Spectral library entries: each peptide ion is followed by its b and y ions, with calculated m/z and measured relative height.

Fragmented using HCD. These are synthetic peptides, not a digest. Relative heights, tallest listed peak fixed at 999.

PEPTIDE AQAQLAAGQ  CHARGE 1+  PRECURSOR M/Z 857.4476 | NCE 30
147.076=180 (y1+)
200.103=999 (b2+)
204.098=160 (y2+)
271.140=659 (b3+)
275.135=160 (y3+)
399.199=509 (b4+)
459.256=240 (y5+)
512.283=559 (b5+)
583.320=569 (b6+)
654.357=180 (b7+)
711.378=150 (b8+)

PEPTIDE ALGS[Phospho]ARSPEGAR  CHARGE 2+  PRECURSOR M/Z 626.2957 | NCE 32
175.119=350 (y1+)
185.128=110 (b2+)
242.150=50 (b3+)
246.156=60 (y2+)
303.178=390 (y3+)
432.220=50 (y4+)
529.273=999 (y5+)
534.235=190 (y10++)
723.319=260 (b7+)
949.414=200 (b9+)
1006.435=70 (b10+)
1077.472=90 (b11+)

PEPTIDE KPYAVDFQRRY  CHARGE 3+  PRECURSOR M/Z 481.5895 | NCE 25
226.155=30 (b2+)
385.209=340 (y5++)
492.257=10 (y7++)
527.775=60 (y8++)
609.307=200 (y9++)
657.833=999 (y10++)
674.351=70 (b6+)

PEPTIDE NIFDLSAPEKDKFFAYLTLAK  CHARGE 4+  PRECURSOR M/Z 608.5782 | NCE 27
147.113=34 (y1+)
218.150=23 (y2+)
228.134=241 (b2+)
331.234=11 (y3+)
375.203=23 (b3+)
432.282=34 (y4+)
537.305=11 (y9++)
545.366=46 (y5+)
557.643=57 (y14+++)
581.322=23 (y15+++)
601.353=11 (y10++)
610.333=69 (y16+++)
648.028=172 (y17+++)
686.370=253 (y18+++)
708.429=69 (y6+)
722.914=23 (y12++)
735.393=999 (y19+++)
738.721=23 (b19+++)
773.087=23 (y20+++)
779.466=103 (y7+)
787.435=11 (y13++)
835.961=264 (y14++)
871.480=92 (y15++)
914.996=218 (y16++)
926.535=80 (y8+)
971.538=115 (y17++)
1029.051=57 (y18++)
1073.603=46 (y9+)
1107.578=34 (b19++)